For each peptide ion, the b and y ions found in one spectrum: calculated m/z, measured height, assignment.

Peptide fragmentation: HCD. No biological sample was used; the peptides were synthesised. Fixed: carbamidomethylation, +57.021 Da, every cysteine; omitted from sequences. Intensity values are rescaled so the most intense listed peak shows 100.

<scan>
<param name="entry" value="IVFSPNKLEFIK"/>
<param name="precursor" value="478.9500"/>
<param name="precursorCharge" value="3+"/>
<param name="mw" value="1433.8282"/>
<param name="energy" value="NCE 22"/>
<masses>213.160 494.795 538.311 611.845 661.379 988.583</masses>
<heights>16 12 8 100 21 1</heights>
<ann>"b2" "y8²⁺" "y9²⁺" "y10²⁺" "y11²⁺" "y8"</ann>
</scan>

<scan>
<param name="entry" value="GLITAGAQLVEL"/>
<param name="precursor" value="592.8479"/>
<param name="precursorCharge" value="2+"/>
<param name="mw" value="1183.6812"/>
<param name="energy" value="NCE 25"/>
<masses>132.102 171.113 261.145 284.197 360.213 385.245 456.282 584.340 712.399 729.414 800.451 825.483 901.499 924.551</masses>
<heights>100 35 70 45 20 35 25 55 35 15 20 75 30 80</heights>
<ann>"y1" "b2" "y2" "b3" "y3" "b4" "b5" "b7" "b8" "y7" "y8" "b9" "y9" "b10"</ann>
</scan>

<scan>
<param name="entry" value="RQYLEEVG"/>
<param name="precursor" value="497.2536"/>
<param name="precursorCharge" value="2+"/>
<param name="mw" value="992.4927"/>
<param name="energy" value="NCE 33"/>
<masses>175.108 281.161 285.167 345.682 448.230 561.314 690.357 819.400</masses>
<heights>12 2 2 2 10 18 37 100</heights>
<ann>"y2" "b4²⁺" "b2" "b5²⁺" "b3" "b4" "b5" "b6"</ann>
</scan>

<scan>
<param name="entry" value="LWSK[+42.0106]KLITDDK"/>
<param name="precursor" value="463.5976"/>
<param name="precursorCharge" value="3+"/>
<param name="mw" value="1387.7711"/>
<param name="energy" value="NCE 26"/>
<masses>147.113 262.140 300.171 377.167 399.747 478.214 501.795 545.311 564.327 591.298 638.351 685.403 704.383 798.487 832.477 1002.583 1089.615</masses>
<heights>5 21 14 3 2 16 5 100 1 10 61 2 9 5 10 1 2</heights>
<ann>"y1" "y2" "b2" "y3" "b6²⁺" "y4" "y8²⁺" "y9²⁺" "b9²⁺" "y5" "y10²⁺" "b5" "y6" "b6" "y7" "y8" "y9"</ann>
</scan>

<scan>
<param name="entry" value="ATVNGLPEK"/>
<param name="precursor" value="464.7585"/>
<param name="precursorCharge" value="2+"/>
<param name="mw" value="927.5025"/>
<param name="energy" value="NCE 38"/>
<masses>147.113 173.092 276.155 373.208 486.292 543.314 657.357 756.425</masses>
<heights>13 14 9 100 4 9 11 4</heights>
<ann>"y1" "b2" "y2" "y3" "y4" "y5" "y6" "y7"</ann>
</scan>

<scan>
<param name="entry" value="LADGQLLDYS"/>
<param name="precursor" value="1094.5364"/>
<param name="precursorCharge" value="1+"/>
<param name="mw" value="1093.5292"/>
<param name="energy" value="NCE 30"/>
<masses>185.128 269.113 300.155 357.177 485.235 497.224 598.320 610.308 711.404 826.430 989.494</masses>
<heights>15 7 24 14 100 4 82 3 15 26 6</heights>
<ann>"b2" "y2" "b3" "b4" "b5" "y4" "b6" "y5" "b7" "b8" "b9"</ann>
</scan>

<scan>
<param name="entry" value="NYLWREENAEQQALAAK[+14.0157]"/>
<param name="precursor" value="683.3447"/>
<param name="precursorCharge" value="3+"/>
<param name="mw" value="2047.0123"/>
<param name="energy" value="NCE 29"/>
<masses>161.128 232.166 278.114 303.203 391.198 416.287 487.324 553.257 588.775 615.382 733.378 736.379 743.441 781.355 829.418 872.484 885.960 943.521 967.492 991.463 1057.564 1105.506 1176.543 1305.586</masses>
<heights>5 7 28 11 22 11 21 3 6 23 4 14 30 1 70 14 100 5 6 6 3 4 4 6</heights>
<ann>"y1" "y2" "b2" "y3" "b3" "y4" "y5" "b8²⁺" "b9²⁺" "y6" "b5" "y13²⁺" "y7" "b12²⁺" "y14²⁺" "y8" "y15²⁺" "y9" "y16²⁺" "b7" "y10" "b8" "b9" "b10"</ann>
</scan>

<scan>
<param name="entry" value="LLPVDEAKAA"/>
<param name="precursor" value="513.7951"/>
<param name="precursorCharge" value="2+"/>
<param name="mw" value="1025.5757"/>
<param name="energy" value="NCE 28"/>
<masses>161.092 227.175 360.224 400.711 457.253 604.294 703.362 800.415</masses>
<heights>3 9 1 100 2 7 2 19</heights>
<ann>"y2" "b2" "y4" "y8²⁺" "y9²⁺" "y6" "y7" "y8"</ann>
</scan>

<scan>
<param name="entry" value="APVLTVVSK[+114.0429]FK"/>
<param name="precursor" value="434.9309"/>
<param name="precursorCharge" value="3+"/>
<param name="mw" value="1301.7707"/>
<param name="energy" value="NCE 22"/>
<masses>147.113 169.097 268.166 294.181 312.179 361.713 381.250 411.248 461.771 482.297 518.313 536.319 567.848 581.366 616.374 623.351 680.434 722.420 821.488 922.536</masses>
<heights>2 5 3 15 9 21 4 11 1 18 3 15 4 38 6 100 6 31 3 4</heights>
<ann>"y1" "b2" "b3" "y2" "y4²⁺" "y5²⁺" "b4" "y6²⁺" "y7²⁺" "b5" "y8²⁺" "y3" "y9²⁺" "b6" "y10²⁺" "y4" "b7" "y5" "y6" "y7"</ann>
</scan>